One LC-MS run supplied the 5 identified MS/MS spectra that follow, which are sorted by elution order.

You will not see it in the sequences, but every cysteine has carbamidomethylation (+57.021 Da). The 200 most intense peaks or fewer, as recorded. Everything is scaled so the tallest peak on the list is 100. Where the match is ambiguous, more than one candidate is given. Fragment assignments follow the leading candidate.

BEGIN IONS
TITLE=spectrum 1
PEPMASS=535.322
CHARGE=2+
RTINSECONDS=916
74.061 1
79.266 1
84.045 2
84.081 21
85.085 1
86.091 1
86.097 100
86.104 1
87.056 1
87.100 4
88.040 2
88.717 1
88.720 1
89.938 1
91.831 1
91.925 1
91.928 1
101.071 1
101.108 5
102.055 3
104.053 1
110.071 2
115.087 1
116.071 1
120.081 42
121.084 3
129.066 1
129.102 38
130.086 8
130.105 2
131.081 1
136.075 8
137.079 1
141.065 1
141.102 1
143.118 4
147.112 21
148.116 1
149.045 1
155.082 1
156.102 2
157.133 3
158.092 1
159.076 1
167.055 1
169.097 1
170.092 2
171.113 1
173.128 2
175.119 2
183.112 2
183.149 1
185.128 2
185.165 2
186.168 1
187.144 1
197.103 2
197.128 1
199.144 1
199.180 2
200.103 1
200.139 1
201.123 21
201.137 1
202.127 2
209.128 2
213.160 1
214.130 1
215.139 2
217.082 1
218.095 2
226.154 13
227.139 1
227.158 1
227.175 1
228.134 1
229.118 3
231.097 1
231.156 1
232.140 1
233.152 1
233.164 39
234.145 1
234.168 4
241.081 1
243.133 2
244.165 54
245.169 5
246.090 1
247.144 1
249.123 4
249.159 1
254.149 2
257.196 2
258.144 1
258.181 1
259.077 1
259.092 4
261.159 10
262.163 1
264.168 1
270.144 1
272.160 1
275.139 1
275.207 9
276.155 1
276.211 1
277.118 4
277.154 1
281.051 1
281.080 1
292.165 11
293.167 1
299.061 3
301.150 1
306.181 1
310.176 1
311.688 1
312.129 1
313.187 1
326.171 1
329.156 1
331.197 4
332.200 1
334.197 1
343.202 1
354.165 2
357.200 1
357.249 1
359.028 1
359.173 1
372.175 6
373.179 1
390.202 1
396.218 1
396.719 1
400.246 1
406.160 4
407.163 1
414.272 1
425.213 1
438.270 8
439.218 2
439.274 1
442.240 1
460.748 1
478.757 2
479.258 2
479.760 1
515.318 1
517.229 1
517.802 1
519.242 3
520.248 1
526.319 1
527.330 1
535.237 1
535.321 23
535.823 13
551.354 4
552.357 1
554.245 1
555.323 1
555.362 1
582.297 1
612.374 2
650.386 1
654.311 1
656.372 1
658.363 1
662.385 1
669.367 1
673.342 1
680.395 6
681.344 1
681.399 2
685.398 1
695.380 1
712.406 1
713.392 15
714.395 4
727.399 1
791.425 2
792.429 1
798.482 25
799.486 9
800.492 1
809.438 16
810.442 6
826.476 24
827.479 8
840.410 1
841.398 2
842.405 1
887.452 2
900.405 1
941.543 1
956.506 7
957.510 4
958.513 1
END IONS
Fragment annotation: 147.11 y1 +K, 244.17 y2 +P, 357.25 y3 +L, 414.27 y4 +G, 515.32 y5 +T, 214.13 b2 +GR, 329.16 b3 +D, 442.24 b4 +L, 555.32 b5 +I, 656.37 b6 +T, 713.39 b7 +G, 357.20 b7^2+, 826.48 b8 +L, 129.10 y1-H2O, 130.09 y1-NH3, 226.15 y2-H2O, 227.14 y2-NH3, 249.16 y5-H2O^2+, 197.10 b2-NH3, 312.13 b3-NH3, 425.21 b4-NH3, 695.38 b7-H2O, 527.33 a5, 685.40 a7, 798.48 a8, 526.32 prec-H2O^2+, 535.32 prec^2+, 254.15 internal-ITG-H2O, 272.16 internal-ITG, 74.06 imm. T, 84.08 imm. K-NH3, 86.10 imm. L/I, 88.04 imm. D, 101.11 imm. K, 85.09 imm. K-NH3 iso1, 87.10 imm. L/I iso1, 130.11 y1-H2O iso1, 148.12 y1 iso1, 227.16 y2-H2O iso1, 245.17 y2 iso1, 535.82 prec^2+ iso1, 714.40 b7 iso1, 799.49 a8 iso1, 800.49 a8 iso2, 827.48 b8 iso1
Likeliest peptide: GRDLITGLPK (90%); else GRDLLTGLPK (10%)
Mass alone cannot separate the I and L versions.
Share of listed intensity explained: 54%
Probably co-isolated: LFEEIYKK [z=2] - 261.16 b2, 275.21 y2, 390.20 b3, 438.27 y3, 519.24 b4, 551.35 y4, 680.40 y5, 809.44 y6, 956.51 y7

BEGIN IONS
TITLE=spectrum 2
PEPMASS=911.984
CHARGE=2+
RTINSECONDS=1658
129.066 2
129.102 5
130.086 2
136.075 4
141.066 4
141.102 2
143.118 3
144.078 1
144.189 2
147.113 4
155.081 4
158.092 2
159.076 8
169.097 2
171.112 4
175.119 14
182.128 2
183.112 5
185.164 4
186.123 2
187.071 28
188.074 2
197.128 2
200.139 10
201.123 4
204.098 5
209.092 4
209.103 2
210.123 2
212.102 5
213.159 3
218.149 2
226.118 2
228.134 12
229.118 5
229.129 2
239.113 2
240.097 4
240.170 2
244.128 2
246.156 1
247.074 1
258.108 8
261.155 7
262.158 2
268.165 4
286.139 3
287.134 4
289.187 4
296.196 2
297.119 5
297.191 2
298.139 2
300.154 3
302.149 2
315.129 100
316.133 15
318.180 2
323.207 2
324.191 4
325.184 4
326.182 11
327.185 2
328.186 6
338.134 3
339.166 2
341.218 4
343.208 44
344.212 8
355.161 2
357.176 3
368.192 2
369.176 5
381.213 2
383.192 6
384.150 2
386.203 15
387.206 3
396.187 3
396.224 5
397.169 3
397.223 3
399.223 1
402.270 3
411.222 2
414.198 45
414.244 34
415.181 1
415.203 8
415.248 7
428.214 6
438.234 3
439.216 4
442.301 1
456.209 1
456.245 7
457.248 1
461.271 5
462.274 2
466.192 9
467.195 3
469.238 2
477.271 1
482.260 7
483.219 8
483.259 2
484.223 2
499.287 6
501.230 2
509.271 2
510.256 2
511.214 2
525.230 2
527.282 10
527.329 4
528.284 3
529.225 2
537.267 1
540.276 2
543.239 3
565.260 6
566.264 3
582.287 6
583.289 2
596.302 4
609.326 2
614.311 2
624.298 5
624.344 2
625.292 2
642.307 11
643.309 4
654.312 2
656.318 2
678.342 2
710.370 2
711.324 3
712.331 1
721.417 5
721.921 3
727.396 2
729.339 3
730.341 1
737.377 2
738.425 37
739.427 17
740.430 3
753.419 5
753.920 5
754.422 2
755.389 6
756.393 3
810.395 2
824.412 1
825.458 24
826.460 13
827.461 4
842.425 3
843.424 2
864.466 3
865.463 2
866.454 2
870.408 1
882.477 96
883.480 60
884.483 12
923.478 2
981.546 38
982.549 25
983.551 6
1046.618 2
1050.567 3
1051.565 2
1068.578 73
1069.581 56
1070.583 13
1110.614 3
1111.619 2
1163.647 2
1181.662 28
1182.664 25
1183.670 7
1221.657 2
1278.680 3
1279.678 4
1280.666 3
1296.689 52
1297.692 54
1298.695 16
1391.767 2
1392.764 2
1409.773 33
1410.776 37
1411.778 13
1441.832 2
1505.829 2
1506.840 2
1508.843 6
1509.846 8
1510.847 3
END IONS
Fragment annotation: 175.12 y1 +R, 246.16 y2 +A, 343.21 y3 +P, 414.24 y4 +A, 527.33 y5 +I, 738.43 y7 +PN, 825.46 y8 +S, 882.48 y9 +G, 981.55 y10 +V, 1068.58 y11 +S, 1181.66 y12 +L, 1296.69 y13 +D, 1409.77 y14 +I, 1508.84 y15 +V, 187.07 b2 +GE, 315.13 b3 +Q, 414.20 b4 +V, 527.28 b5 +I, 642.31 b6 +D, 755.39 b7 +L, 842.43 b8 +S, 158.09 y1-NH3, 229.13 y2-NH3, 326.18 y3-NH3, 624.34 y6-NH3, 864.47 y9-H2O, 1050.57 y11-H2O, 1163.65 y12-H2O, 1278.68 y13-H2O, 1391.77 y14-H2O, 297.12 b3-H2O, 396.19 b4-H2O, 397.17 b4-NH3, 509.27 b5-H2O, 510.26 b5-NH3, 624.30 b6-H2O, 737.38 b7-H2O, 824.41 b8-H2O, 923.48 b9-H2O, 159.08 a2, 287.13 a3, 386.20 a4, 499.29 a5, 614.31 a6, 727.40 a7, 141.10 internal-AP-CO, 169.10 internal-AP, 183.11 internal-LS-H2O, 185.16 internal-VI-CO, 200.14 internal-QV-CO, 201.12 internal-LS, 212.10 internal-PN, 213.16 internal-VI, 226.12 internal-SVG-H2O, 228.13 internal-QV, 229.12 internal-ID, 240.10 internal-EQ-H2O, 244.13 internal-SVG, 258.11 internal-EQ, 325.18 internal-PNI, 328.19 internal-VID, 339.17 internal-EQV-H2O, 341.22 internal-QVI, 357.18 internal-EQV, 396.22 internal-PNIA, 456.25 internal-QVID, 188.07 b2 iso1, 316.13 b3 iso1, 327.19 y3-NH3 iso1, 344.21 y3 iso1, 387.21 a4 iso1, 397.22 internal-PNIA iso1, 415.20 b4 iso1, 415.25 y4 iso1, 457.25 internal-QVID iso1, 528.28 b5 iso1, 643.31 b6 iso1, 739.43 y7 iso1, 740.43 y7 iso2, 756.39 b7 iso1, 826.46 y8 iso1, 827.46 y8 iso2, 843.42 b8 iso1, 865.46 y9-H2O iso1, 883.48 y9 iso1, 884.48 y9 iso2, 982.55 y10 iso1, 983.55 y10 iso2, 1051.57 y11-H2O iso1, 1069.58 y11 iso1, 1070.58 y11 iso2, 1182.66 y12 iso1, 1183.67 y12 iso2, 1279.68 y13-H2O iso1, 1297.69 y13 iso1, 1298.70 y13 iso2, 1392.76 y14-H2O iso1, 1410.78 y14 iso1, 1411.78 y14 iso2, 1509.85 y15 iso1, 1510.85 y15 iso2
Likeliest peptide: GEQVIDLSVGSPNIAPAR (99%)
Share of listed intensity explained: 83% | Protein's organism: Thermoclostridium stercorarium

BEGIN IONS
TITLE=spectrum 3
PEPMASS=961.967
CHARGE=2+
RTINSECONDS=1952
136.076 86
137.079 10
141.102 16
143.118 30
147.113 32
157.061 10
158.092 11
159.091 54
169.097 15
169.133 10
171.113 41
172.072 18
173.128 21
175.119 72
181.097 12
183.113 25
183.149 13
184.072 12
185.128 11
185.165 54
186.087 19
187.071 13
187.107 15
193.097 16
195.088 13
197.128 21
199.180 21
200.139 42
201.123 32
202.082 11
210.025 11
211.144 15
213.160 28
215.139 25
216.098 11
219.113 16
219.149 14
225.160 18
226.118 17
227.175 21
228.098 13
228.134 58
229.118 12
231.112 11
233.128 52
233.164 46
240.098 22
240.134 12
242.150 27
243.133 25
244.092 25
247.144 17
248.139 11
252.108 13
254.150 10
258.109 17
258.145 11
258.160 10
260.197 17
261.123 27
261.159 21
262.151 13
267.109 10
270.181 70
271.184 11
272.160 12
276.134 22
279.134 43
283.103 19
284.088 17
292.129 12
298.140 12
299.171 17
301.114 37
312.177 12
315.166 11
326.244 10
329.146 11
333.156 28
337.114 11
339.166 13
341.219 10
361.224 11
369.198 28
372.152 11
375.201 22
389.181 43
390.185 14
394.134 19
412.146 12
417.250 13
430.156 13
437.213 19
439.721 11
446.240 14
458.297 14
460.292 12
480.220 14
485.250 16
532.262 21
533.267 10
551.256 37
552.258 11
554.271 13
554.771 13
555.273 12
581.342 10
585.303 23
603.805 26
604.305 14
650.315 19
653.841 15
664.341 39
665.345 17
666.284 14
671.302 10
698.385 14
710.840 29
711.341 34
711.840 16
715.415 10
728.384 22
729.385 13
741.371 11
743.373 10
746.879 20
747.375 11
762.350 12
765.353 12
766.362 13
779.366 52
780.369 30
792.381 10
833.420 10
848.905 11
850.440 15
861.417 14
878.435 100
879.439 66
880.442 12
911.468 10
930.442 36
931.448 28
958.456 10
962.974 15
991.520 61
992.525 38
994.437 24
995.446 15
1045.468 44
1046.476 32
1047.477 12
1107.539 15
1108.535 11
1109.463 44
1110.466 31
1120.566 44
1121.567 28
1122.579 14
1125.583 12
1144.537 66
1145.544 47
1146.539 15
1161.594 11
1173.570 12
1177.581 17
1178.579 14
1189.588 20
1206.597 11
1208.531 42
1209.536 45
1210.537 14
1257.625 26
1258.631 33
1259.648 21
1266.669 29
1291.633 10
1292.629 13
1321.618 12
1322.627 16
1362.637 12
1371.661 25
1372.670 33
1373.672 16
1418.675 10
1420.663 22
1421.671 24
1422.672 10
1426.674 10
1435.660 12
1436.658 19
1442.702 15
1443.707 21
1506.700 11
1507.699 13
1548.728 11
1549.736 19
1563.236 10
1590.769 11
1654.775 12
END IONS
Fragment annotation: 175.12 y1 +R, 312.18 y2 +H, 369.20 y3 +G, 532.26 y4 +Y, 792.38 y6 +M[Oxidation]I, 994.44 y8 +SD, 1109.46 y9 +D, 1208.53 y10 +V, 1321.62 y11 +L, 1435.66 y12 +N, 1506.70 y13 +A, 171.11 b2 +GL, 270.18 b3 +V, 417.25 b4 +F, 715.42 b7 +ANL, 158.09 y1-NH3, 728.38 y6-CH4SO, 930.44 y8-CH4SO, 1045.47 y9-CH4SO, 1144.54 y10-CH4SO, 1257.63 y11-CH4SO, 1371.66 y12-CH4SO, 1442.70 y13-CH4SO, 585.30 b6-NH3, 698.39 b7-NH3, 143.12 a2, 136.08 imm. Y, 137.08 imm. Y iso1, 271.18 b3 iso1, 533.27 y4 iso1, 729.39 y6-CH4SO iso1, 931.45 y8-CH4SO iso1, 995.45 y8 iso1, 1046.48 y9-CH4SO iso1, 1047.48 y9-CH4SO iso2, 1110.47 y9 iso1, 1145.54 y10-CH4SO iso1, 1146.54 y10-CH4SO iso2, 1209.54 y10 iso1, 1210.54 y10 iso2, 1258.63 y11-CH4SO iso1, 1322.63 y11 iso1, 1372.67 y12-CH4SO iso1, 1373.67 y12-CH4SO iso2, 1436.66 y12 iso1, 1443.71 y13-CH4SO iso1, 1507.70 y13 iso1
Likeliest peptide: GLVFANLVDSDM[Oxidation]IYGHR (90%)
Share of listed intensity explained: 29% | Protein's organism: Coprothermobacter proteolyticus

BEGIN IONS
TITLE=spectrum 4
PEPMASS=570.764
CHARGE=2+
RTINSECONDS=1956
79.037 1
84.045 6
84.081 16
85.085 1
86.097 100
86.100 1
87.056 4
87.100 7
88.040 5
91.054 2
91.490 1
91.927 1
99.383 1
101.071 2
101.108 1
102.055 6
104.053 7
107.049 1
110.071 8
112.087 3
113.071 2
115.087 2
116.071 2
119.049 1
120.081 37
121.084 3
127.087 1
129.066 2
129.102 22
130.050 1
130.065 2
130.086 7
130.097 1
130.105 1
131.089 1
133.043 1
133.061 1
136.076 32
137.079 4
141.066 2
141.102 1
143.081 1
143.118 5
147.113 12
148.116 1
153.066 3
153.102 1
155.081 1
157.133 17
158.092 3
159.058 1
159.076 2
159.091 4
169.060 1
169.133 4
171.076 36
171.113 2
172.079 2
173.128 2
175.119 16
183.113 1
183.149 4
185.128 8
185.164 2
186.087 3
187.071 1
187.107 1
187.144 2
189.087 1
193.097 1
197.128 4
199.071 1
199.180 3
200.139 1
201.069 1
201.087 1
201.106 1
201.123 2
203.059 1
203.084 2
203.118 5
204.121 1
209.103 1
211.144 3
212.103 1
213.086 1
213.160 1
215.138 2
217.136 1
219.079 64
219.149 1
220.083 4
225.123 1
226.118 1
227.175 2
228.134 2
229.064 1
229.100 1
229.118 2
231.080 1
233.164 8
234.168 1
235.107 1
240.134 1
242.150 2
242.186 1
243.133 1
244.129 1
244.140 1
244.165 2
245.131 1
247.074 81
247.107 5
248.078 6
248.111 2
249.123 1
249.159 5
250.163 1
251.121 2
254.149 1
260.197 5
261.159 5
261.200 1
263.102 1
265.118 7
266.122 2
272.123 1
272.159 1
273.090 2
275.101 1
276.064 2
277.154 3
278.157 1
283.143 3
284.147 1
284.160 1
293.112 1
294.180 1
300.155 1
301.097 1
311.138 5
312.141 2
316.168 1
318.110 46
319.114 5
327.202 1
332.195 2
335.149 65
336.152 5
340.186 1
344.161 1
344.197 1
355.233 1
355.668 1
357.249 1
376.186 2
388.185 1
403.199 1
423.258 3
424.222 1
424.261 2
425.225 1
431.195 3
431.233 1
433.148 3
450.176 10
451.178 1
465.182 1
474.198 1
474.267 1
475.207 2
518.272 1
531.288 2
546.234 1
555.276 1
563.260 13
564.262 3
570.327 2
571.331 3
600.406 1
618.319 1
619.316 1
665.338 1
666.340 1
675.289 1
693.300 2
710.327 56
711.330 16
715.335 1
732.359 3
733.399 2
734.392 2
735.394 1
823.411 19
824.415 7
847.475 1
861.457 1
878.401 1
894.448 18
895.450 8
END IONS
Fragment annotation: 175.12 y1 +R, 335.15 y2 +C, 450.18 y3 +D, 563.26 y4 +L, 710.33 y5 +F, 355.67 y5^2+, 823.41 y6 +I, 894.45 y7 +A, 247.07 b2 +DM, 318.11 b3 +A, 431.20 b4 +I, 158.09 y1-NH3, 433.15 y3-NH3, 546.23 y4-NH3, 693.30 y5-NH3, 229.06 b2-H2O, 88.04 a1, 219.08 a2, 403.20 a4, 157.13 internal-AI-CO, 185.13 internal-AI, 201.12 internal-LD-CO, 203.08 internal-MA, 229.12 internal-LD, 233.16 internal-IF-CO, 261.16 internal-IF, 276.06 internal-DC, 316.17 internal-MAI, 332.20 internal-AIF, 376.19 internal-FLD, 86.10 imm. L/I, 104.05 imm. M, 112.09 imm. R-NH3, 120.08 imm. F, 133.04 imm. C(cam), 87.10 imm. L/I iso1, 121.08 imm. F iso1, 220.08 a2 iso1, 234.17 internal-IF-CO iso1, 248.08 b2 iso1, 319.11 b3 iso1, 336.15 y2 iso1, 451.18 y3 iso1, 564.26 y4 iso1, 711.33 y5 iso1, 824.42 y6 iso1, 895.45 y7 iso1
Likeliest peptide: DMAIFLDCR (99%)
Share of listed intensity explained: 64% | Protein's organism: Thermoclostridium stercorarium

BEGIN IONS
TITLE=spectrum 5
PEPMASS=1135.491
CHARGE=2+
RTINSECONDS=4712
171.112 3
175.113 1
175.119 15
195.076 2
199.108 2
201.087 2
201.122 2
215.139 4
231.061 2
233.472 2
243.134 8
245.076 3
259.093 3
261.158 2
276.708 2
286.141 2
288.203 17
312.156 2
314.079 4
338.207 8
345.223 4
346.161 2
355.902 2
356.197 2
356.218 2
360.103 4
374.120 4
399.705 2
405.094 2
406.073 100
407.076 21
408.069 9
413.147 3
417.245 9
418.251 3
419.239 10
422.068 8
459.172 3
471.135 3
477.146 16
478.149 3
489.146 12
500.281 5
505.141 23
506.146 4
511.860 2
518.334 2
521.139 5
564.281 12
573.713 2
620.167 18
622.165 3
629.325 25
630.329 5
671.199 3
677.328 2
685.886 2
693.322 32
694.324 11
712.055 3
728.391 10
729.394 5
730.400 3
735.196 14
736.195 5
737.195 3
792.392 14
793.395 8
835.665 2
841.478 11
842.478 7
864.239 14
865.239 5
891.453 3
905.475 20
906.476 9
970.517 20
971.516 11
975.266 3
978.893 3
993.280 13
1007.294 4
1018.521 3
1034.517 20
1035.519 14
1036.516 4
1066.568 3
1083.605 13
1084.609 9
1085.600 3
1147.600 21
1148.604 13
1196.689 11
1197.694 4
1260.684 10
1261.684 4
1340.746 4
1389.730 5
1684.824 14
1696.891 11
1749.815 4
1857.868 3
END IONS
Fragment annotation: 175.12 y1 +R, 288.20 y2 +I, 417.25 y3 +E, 564.28 y4 +M[Oxidation], 693.32 y5 +E, 792.39 y6 +V, 905.48 y7 +L, 1034.52 y8 +E, 1147.60 y9 +L, 1260.68 y10 +L, 1389.73 y11 +E, 500.28 y4-CH4SO, 629.33 y5-CH4SO, 728.39 y6-CH4SO, 841.48 y7-CH4SO, 970.52 y8-CH4SO, 1083.61 y9-CH4SO, 1196.69 y10-CH4SO, 1684.82 y14-CH4SO, 405.09 b3-H2O, 338.21 internal-ELL-H2O, 356.22 internal-ELL, 360.10 internal-DDE, 374.12 internal-DEE, 459.17 internal-VDDE, 489.15 internal-DDEE, 418.25 y3 iso1, 630.33 y5-CH4SO iso1, 694.32 y5 iso1, 729.39 y6-CH4SO iso1, 730.40 y6-CH4SO iso2, 793.40 y6 iso1, 842.48 y7-CH4SO iso1, 906.48 y7 iso1, 971.52 y8-CH4SO iso1, 1035.52 y8 iso1, 1036.52 y8 iso2, 1084.61 y9-CH4SO iso1, 1148.60 y9 iso1, 1197.69 y10-CH4SO iso1, 1261.68 y10 iso1
Likeliest peptide: CDM[Oxidation]VDDEELLELVEM[Oxidation]EIR (90%)
Share of listed intensity explained: 52% | Protein's organism: Acetivibrio thermocellus

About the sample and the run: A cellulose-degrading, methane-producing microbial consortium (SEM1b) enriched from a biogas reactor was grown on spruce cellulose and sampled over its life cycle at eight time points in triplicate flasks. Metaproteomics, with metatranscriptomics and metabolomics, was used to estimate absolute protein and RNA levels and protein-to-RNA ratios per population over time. Experimental condition: organism: SEM1b microbial consortium (Ruminiclostridium thermocellum, Coprothermobacter proteolyticus, Methanothermobacter thermautotrophicus and others); material: cells from culture; medium: spruce cellulose medium; time: 18 h. Cleavage enzyme: trypsin. Spectra from Q Exactive, fragmentation method HCD.